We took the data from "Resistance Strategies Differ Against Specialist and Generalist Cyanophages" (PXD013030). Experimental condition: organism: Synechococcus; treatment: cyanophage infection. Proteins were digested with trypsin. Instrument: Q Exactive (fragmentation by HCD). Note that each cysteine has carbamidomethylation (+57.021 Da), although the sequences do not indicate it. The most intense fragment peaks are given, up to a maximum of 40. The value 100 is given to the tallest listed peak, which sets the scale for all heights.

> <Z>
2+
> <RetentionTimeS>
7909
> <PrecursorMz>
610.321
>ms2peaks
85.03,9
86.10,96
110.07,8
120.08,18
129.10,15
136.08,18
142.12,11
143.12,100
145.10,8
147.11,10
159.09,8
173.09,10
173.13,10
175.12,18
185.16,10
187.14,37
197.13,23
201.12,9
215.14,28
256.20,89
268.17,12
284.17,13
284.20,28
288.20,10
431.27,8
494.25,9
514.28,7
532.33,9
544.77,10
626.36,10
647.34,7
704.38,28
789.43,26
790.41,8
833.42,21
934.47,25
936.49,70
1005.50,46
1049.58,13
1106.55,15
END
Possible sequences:
1) ITATEGDLLMR - 99%
Matched intensity: 43% | Cleavages seen: 7 of 10 | Observed mass: 1218.627 Da
Peak identities:
imm. L/I 86.10
internal TA-CO 145.10
internal TA 173.09
y1 175.12
a2 187.14
b2-H2O 197.13
b2 215.14
b3-H2O 268.17
y9-H2O++ 494.25
y4 532.33
y10-H2O++ 544.77
y6 704.38
y7 833.42
y8 934.47
y9 1005.50
y10 1106.55